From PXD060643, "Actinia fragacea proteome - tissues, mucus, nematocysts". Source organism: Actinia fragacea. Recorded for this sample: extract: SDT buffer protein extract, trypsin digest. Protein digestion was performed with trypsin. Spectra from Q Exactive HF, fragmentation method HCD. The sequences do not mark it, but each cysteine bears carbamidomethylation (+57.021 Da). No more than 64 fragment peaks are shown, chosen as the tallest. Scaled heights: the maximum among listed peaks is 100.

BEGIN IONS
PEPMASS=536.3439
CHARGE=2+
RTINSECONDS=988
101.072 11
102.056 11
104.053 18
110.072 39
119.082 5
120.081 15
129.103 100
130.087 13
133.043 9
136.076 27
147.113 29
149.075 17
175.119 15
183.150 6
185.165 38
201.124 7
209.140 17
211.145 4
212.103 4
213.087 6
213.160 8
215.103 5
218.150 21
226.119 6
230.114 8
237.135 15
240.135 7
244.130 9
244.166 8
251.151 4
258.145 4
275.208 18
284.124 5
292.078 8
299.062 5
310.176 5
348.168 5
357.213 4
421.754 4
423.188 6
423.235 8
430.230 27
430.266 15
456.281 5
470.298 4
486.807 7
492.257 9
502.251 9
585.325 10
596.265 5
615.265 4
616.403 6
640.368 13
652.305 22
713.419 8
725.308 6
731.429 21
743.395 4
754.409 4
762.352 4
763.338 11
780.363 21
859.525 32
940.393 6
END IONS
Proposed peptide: VIKDILDKK, 0.98
PTMs: none
Calculated mass: 1070.6699 Da
Mass error: +3.1 ppm
Explained intensity: 39%
Bonds covered: 6 of 8
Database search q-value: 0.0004
Protein match: Heat shock protein HSP 90-alpha-like (LOC116301725, A0A6P8IJR4)
Order not shown by the fragments: I5-D7
Fragment matches: 129.103 (y1-H2O); 185.165 (a2); 859.525 (y7); 147.113 (y1); 731.429 (y6); 275.208 (y2); 430.266 (y7++); 130.087 (y1-NH3); 213.160 (b2); 713.419 (y6-H2O); 486.807 (y8++); 616.403 (y5); 456.281 (b4); 421.754 (y7-NH3++); 470.298 (internal IKDI); 357.213 (y6-H2O++)